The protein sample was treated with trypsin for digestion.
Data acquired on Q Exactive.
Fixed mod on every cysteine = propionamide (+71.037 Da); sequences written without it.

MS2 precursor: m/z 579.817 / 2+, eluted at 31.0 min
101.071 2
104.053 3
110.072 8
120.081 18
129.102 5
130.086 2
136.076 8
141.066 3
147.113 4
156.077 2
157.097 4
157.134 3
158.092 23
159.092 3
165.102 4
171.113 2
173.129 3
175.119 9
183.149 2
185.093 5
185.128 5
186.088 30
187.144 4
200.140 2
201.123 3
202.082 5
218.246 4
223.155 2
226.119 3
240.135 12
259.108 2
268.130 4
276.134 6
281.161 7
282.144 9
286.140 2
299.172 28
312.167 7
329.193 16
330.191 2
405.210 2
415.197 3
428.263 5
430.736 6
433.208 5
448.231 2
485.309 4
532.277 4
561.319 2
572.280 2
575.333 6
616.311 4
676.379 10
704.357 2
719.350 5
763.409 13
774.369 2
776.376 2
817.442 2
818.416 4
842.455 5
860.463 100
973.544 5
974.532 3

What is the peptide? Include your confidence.
NALPSTFVPGR, 99%

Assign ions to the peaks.
- 175.119: y1
- 329.193: y3
- 428.263: y4
- 575.333: y5
- 676.379: y6
- 763.409: y7
- 860.463: y8
- 430.736: y8^2
- 973.544: y9
- 186.088: b2
- 299.172: b3
- 312.167: y3-NH3
- 842.455: y8-H2O
- 281.161: b3-H2O
- 282.144: b3-NH3
- 158.092: a2
- 157.097: internal-PS-CO
- 157.134: internal-AL-CO
- 185.093: internal-PS
- 185.128: internal-AL
- 268.130: internal-PST-H2O
- 286.140: internal-PST
- 433.208: internal-PSTF
- 532.277: internal-PSTFV
- 120.081: imm(F)

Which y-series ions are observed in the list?
y1, y3, y4, y5, y6, y7, y8 and y9.